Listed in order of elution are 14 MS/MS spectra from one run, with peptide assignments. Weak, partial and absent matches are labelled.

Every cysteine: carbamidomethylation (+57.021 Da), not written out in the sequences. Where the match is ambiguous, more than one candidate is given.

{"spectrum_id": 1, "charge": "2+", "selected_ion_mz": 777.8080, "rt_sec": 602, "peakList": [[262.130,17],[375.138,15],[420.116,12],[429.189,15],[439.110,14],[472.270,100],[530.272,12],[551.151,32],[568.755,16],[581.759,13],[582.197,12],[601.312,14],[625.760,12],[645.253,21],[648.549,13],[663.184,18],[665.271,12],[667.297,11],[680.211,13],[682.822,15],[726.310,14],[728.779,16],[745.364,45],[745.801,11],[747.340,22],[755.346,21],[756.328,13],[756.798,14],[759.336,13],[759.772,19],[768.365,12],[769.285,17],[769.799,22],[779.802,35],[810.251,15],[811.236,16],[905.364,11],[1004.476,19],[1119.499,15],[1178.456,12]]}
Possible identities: {"CEM[Oxidation]NQMSGEPLDK": 0.85}
Chemical formula: C60H99N17O25S3
Bonds covered: 4 of 12
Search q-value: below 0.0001
Observed mass: 1553.601 Da
Labelled peaks: 472.270 is y4 | 551.151 is b4 | 601.312 is y5 | 745.364 is y7 | 769.285 is precursor-17^2 | 810.251 is b6

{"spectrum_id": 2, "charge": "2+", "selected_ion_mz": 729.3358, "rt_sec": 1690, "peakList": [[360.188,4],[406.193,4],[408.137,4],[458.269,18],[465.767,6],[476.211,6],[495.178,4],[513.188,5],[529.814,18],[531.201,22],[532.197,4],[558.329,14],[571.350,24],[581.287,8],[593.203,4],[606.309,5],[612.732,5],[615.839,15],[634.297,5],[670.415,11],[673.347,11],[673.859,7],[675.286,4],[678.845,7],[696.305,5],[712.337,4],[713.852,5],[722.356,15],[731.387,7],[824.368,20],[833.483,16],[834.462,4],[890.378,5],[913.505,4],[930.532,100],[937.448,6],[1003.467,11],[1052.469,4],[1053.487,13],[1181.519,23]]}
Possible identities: {"IYEDIQDYEAAK": 0.90}
Chemical formula: C65H96N14O24
Bonds covered: 6 of 11
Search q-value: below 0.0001
Observed mass: 1456.657 Da
Labelled peaks: 406.193 is b3 | 581.287 is y5 | 606.309 is a5 | 634.297 is b5 | 696.305 is y6 | 824.368 is y7 | 937.448 is y8 | 1052.469 is y9 | 1181.519 is y10

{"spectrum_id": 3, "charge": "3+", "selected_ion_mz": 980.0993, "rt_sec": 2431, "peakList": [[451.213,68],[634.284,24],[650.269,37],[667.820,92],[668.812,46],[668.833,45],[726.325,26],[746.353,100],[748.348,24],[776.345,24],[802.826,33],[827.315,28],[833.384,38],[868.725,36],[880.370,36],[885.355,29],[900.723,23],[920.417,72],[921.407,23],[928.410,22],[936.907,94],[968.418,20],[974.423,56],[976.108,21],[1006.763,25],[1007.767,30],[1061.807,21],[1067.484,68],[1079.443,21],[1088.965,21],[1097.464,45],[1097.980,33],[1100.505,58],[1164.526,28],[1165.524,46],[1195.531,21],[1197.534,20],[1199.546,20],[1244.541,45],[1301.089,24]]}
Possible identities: {"SSYLCESGPQAHATDPGIFSSPVCTNR": 0.90}
Chemical formula: C123H188N36O44S2
Bonds covered: 9 of 26
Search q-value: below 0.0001
Observed mass: 2937.276 Da
Labelled peaks: 451.213 is b4 | 650.269 is b12-18^2 | 667.820 is y12^2 | 746.353 is y6 | 802.826 is b15^2 | 827.315 is b7 | 833.384 is y7 | 920.417 is y8 | 974.423 is precursor-17^3 | 1067.484 is y9 | 1164.526 is y22^2 | 1244.541 is y23^2 | 1301.089 is y24^2

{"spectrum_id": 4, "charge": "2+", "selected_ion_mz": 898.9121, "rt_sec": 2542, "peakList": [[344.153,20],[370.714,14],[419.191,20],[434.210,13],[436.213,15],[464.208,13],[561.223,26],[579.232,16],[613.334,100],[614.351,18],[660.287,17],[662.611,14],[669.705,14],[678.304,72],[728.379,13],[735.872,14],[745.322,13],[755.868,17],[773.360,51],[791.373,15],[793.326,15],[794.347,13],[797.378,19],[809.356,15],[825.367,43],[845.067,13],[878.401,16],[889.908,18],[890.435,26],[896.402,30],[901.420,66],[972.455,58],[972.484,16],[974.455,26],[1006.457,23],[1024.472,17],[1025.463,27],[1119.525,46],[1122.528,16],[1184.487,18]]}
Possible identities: {"GGTFTDVFAQCPGGQVR": 0.99}
Chemical formula: C77H117N23O25S
Bonds covered: 8 of 16
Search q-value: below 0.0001
Observed mass: 1795.810 Da
Labelled peaks: 436.213 is a5 | 464.208 is b5 | 561.223 is b6-18 | 579.232 is b6 | 613.334 is y6 | 660.287 is b7-18 | 678.304 is b7 | 773.360 is y7 | 791.373 is y14^2 | 797.378 is a8 | 825.367 is b8 | 878.401 is b9-18 | 889.908 is precursor-18^2 | 896.402 is b9 | 901.420 is y8 | 972.455 is y9 | 1006.457 is b10-18 | 1119.525 is y10 | 1184.487 is b11

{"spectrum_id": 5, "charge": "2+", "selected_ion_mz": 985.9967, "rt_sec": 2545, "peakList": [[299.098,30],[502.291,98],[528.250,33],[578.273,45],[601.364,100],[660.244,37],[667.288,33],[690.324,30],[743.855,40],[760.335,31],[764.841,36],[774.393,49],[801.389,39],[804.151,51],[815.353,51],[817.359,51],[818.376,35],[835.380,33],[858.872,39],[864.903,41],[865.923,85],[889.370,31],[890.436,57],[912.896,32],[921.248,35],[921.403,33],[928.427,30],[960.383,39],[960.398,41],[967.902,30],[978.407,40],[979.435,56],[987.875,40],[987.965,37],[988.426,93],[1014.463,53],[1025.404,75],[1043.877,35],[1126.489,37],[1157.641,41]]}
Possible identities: {"LQAQEDEISENLVNIQK": 0.90}
Chemical formula: C83H139N23O32
Bonds covered: 4 of 16
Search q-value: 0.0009
Observed mass: 1969.979 Da
Labelled peaks: 502.291 is y4 | 601.364 is y5 | 1014.463 is b9 | 1126.489 is b10-17 | 1157.641 is y10

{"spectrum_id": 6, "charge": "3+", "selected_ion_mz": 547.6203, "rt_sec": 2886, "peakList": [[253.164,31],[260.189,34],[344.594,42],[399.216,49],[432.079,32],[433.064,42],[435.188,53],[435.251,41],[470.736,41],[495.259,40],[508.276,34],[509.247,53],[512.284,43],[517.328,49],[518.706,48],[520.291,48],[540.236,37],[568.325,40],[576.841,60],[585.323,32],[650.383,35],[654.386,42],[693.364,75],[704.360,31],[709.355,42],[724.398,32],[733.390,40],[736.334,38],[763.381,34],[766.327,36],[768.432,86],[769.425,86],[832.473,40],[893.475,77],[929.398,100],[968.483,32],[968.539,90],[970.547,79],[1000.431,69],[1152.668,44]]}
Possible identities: {"EMDILATVNHGSIIK": 0.90}
Chemical formula: C71H121N19O23S
Bonds covered: 7 of 14
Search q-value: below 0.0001
Observed mass: 1639.839 Da
Labelled peaks: 260.189 is y2 | 517.328 is y5 | 520.291 is y10^2 | 568.325 is y11-17^2 | 576.841 is y11^2 | 654.386 is y6 | 768.432 is y7 | 968.539 is y9 | 1152.668 is y11

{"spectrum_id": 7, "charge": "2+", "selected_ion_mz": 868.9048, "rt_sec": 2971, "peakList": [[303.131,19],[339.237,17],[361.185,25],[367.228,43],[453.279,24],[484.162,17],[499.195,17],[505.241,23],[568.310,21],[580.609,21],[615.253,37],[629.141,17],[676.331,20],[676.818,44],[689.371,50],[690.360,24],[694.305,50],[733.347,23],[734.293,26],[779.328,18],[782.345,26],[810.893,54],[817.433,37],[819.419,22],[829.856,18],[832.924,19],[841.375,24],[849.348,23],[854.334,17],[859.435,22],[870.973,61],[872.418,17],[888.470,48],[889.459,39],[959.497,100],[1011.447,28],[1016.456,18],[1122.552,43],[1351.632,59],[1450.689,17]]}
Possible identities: {"EDEQLYAAQALGCLR": 0.90}
Chemical formula: C73H117N21O26S
Bonds covered: 6 of 14
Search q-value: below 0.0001
Observed mass: 1735.795 Da
Labelled peaks: 484.162 is b4-18 | 505.241 is y4 | 615.253 is b5 | 689.371 is y6 | 817.433 is y7 | 849.348 is b7 | 888.470 is y8 | 959.497 is y9 | 1122.552 is y10

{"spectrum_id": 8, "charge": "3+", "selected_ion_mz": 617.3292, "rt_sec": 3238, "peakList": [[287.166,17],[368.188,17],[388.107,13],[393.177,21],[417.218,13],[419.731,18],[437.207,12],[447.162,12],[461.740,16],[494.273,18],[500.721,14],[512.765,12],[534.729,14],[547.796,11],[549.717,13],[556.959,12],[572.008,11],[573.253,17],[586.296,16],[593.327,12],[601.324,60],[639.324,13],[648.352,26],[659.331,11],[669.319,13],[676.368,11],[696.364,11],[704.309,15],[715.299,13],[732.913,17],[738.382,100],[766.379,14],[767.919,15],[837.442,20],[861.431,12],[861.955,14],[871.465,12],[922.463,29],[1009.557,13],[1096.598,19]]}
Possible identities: {"AGLGSGLSLSGIVHPELSR": 0.45, "AGLGSGLSLSGLVHPELSR": 0.45}
Leucine and isoleucine cannot be told apart here.
Observed mass: 1848.966 Da
Labelled peaks for the first candidate: 368.188 is b5-18 | 547.796 is y10^2 | 601.324 is y5 | 738.382 is y6 | 837.442 is y7

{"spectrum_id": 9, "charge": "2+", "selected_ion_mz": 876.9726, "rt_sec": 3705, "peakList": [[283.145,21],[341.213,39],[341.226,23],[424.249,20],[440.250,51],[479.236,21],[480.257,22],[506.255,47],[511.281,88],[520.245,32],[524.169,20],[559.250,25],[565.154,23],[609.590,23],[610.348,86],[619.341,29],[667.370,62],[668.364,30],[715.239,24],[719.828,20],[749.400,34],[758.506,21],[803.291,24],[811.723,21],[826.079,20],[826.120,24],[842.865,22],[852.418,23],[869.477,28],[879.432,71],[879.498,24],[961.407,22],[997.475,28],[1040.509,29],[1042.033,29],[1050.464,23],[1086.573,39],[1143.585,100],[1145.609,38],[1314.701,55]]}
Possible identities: {"SPAIAAVGPIEQLPDFK": 0.90}
Chemical formula: C81H129N19O24
Bonds covered: 7 of 16
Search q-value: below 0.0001
Observed mass: 1751.931 Da
Labelled peaks: 424.249 is int(PAIAA) | 440.250 is b5 | 506.255 is y4 | 511.281 is b6 | 610.348 is b7 | 619.341 is y5 | 667.370 is b8 | 749.400 is y14^2 | 1086.573 is y9 | 1143.585 is y10

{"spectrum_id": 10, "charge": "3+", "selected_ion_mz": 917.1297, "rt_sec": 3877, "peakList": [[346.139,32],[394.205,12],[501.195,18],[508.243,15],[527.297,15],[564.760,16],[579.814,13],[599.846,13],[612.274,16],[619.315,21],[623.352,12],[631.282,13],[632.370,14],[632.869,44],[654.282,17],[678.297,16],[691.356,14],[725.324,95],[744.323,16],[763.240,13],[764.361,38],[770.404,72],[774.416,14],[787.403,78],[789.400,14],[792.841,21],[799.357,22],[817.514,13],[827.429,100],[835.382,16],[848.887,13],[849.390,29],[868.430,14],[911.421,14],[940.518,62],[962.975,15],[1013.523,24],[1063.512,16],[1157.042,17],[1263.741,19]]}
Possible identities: {"VMDPNPAPNQYQMPLLLGPNTPVSR": 0.90}
Chemical formula: C121H193N33O36S2
Bonds covered: 8 of 24
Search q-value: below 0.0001
Observed mass: 2748.367 Da
Labelled peaks: 346.139 is b3 | 508.243 is int(PAPNQ) | 527.297 is y10^2 | 623.352 is y12-18^2 | 632.370 is y12^2 | 654.282 is b6 | 725.324 is b7 | 770.404 is y7 | 827.429 is y8 | 940.518 is y9 | 1263.741 is y12

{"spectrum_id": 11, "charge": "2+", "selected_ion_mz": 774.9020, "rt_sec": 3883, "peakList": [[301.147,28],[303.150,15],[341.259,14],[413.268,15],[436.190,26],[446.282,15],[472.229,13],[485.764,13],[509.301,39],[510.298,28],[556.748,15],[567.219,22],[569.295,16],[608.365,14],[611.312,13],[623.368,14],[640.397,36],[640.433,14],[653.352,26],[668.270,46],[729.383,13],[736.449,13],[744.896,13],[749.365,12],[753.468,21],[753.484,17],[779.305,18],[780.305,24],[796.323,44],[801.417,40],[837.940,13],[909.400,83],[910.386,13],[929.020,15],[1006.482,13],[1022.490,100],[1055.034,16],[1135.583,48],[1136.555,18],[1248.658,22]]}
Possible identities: {"NSVLLLIQTMCEK": 0.99}
Chemical formula: C66H117N17O21S2
Bonds covered: 8 of 12
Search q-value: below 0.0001
Observed mass: 1547.789 Da
Labelled peaks: 301.147 is b3 | 436.190 is y3 | 509.301 is b5-18 | 567.219 is y4 | 623.368 is b6-17 | 640.397 is b6 | 668.270 is y5 | 736.449 is b7-17 | 753.484 is b7 | 779.305 is y6-17 | 796.323 is y6 | 909.400 is y7 | 1022.490 is y8 | 1135.583 is y9 | 1248.658 is y10

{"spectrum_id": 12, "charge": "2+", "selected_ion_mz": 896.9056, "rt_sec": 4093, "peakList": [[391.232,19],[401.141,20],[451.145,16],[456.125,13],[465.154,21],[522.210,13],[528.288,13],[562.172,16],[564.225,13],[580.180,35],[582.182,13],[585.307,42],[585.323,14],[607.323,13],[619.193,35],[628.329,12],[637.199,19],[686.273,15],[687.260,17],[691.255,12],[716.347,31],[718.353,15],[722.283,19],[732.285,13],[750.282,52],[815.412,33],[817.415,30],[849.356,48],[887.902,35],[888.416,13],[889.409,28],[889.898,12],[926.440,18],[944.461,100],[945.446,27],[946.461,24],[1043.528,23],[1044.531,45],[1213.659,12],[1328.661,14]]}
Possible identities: {"EGDYDGLVEVMGHLMK": 0.99}
Chemical formula: C77H121N19O26S2
Bonds covered: 10 of 15
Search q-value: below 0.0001
Observed mass: 1791.797 Da
Labelled peaks: 391.232 is y3 | 465.154 is b4 | 528.288 is y4 | 562.172 is b5-18 | 580.180 is b5 | 585.307 is y5 | 607.323 is y11^2 | 619.193 is b6-18 | 637.199 is b6 | 716.347 is y6 | 732.285 is b7-18 | 750.282 is b7 | 815.412 is y7 | 849.356 is b8 | 887.902 is precursor-18^2 | 926.440 is y8-18 | 944.461 is y8 | 1043.528 is y9 | 1328.661 is y12

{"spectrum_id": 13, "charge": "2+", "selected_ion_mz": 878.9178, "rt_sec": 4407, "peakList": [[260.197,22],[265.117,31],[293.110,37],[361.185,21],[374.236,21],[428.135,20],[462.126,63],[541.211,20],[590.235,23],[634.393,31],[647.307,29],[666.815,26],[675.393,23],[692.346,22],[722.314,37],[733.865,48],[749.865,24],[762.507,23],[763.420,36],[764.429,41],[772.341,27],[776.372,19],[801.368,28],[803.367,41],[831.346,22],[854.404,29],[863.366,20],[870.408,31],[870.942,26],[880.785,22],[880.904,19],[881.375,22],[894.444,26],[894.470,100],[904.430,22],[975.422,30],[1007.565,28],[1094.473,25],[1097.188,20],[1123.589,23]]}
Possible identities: {"YEIDNDLMEFNILK": 0.90}
Chemical formula: C79H121N17O26S
Bonds covered: 6 of 13
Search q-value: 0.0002
Observed mass: 1755.821 Da
Labelled peaks: 260.197 is y2 | 265.117 is a2 | 293.110 is b2 | 634.393 is y5 | 763.420 is y6 | 863.366 is b7 | 870.408 is precursor-17^2 | 894.470 is y7 | 1007.565 is y8

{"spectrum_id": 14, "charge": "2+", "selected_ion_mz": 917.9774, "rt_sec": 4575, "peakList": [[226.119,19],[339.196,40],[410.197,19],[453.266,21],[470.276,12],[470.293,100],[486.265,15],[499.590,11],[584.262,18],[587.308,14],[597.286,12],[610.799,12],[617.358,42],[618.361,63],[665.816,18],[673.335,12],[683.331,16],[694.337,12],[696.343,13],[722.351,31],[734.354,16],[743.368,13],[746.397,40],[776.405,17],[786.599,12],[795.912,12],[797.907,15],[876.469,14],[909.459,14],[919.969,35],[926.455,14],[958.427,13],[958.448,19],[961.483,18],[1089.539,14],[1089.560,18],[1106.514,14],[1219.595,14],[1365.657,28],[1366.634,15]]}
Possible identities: {"IFPTQTSSVQEFPQLI": 0.90}
Chemical formula: C85H131N19O26
Bonds covered: 5 of 15
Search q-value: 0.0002
Observed mass: 1833.940 Da
Labelled peaks: 339.196 is int(PQL) | 453.266 is y4-17 | 470.293 is y4 | 486.265 is int(FPQL) | 587.308 is b5 | 617.358 is y5 | 746.397 is y6 | 909.459 is precursor-17^2 | 961.483 is b9 | 1089.560 is b10 | 1365.657 is b12

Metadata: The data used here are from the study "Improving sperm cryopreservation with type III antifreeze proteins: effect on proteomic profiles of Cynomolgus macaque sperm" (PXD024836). Recorded for this sample: organism: Macaca fascicularis; material: sperm. The protein sample was treated with trypsin for digestion. The data come from timsTOF Pro.